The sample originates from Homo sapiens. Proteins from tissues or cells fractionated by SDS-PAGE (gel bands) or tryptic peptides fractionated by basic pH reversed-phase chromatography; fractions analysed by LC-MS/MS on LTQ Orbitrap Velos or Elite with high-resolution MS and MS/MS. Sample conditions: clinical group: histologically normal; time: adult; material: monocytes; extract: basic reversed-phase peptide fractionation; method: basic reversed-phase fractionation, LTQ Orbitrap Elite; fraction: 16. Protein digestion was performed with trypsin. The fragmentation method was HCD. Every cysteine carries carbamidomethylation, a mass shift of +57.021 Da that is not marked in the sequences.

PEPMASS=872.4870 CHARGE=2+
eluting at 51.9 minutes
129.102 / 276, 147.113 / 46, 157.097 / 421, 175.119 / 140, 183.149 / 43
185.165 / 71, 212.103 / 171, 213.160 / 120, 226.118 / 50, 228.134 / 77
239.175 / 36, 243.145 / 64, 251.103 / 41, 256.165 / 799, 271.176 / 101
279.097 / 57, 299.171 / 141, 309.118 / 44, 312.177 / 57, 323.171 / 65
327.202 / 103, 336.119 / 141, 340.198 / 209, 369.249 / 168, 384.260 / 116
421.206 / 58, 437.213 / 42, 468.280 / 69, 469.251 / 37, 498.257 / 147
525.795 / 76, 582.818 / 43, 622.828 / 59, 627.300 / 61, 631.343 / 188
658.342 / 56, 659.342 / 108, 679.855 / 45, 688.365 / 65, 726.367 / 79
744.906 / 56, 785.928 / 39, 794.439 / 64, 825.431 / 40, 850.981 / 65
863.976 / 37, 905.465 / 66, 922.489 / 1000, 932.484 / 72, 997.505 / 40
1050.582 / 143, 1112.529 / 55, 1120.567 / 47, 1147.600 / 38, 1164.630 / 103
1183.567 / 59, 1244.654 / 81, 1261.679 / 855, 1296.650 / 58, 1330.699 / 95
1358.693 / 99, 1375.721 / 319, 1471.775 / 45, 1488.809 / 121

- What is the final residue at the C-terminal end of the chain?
  Arginine [R].

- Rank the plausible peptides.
  [Carbamyl]-IVLNPNKPVVEWHR (confidence 99%)

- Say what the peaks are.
  y_1: 175.119
y_2: 312.177
y_3: 498.257
y_4: 627.300
y_5: 726.367
y_6: 825.431
y_7: 922.489
y_8: 1050.582
y_8++: 525.795
y_9: 1164.630
y_9++: 582.818
y_10: 1261.679
y_10++: 631.343
y_11: 1375.721
y_11++: 688.365
y_12: 1488.809
y_12++: 744.906
y_13++: 794.439
b_1: 157.097
b_2: 256.165
b_3: 369.249
y_7-NH3: 905.465
y_9-NH3: 1147.600
y_10-NH3: 1244.654
y_10-NH3++: 622.828
y_11-NH3: 1358.693
y_11-NH3++: 679.855
y_12-NH3: 1471.775
y_13-NH3++: 785.928
a_1: 129.102
parent-NH3++: 863.976
internal-VL-CO: 185.165
internal-NP: 212.103
internal-VL: 213.160
internal-LN: 228.134
internal-NK: 243.145
internal-VLN: 327.202
internal-PNK: 340.198